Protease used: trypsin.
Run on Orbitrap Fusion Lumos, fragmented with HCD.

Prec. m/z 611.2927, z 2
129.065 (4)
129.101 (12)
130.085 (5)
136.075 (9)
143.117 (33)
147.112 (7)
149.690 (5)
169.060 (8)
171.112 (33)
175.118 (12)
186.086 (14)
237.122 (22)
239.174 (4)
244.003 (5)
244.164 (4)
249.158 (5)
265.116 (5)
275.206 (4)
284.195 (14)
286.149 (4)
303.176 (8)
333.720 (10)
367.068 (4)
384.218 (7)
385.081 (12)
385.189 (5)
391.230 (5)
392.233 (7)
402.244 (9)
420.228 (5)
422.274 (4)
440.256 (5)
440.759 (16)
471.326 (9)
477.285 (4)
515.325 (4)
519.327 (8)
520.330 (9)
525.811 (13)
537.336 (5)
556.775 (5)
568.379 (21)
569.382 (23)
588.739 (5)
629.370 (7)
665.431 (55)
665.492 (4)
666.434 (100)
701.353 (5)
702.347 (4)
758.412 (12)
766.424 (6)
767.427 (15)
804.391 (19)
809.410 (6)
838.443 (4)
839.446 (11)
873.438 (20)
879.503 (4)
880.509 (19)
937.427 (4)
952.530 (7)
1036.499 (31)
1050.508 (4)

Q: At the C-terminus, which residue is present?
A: R = arginine.

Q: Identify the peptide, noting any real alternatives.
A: GQYDENLVQR
Confidence in the match: very high, 99%

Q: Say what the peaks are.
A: y1 +R 175.118; y2 +Q 303.176; y3 +V 402.244; y4 +L 515.325; y5 +N 629.370; y6 +E 758.412; y7 +D 873.438; y8 +Y 1036.499; b2 +GQ 186.086; y2-NH3 286.149; b2-NH3 169.060; imm(Y) 136.075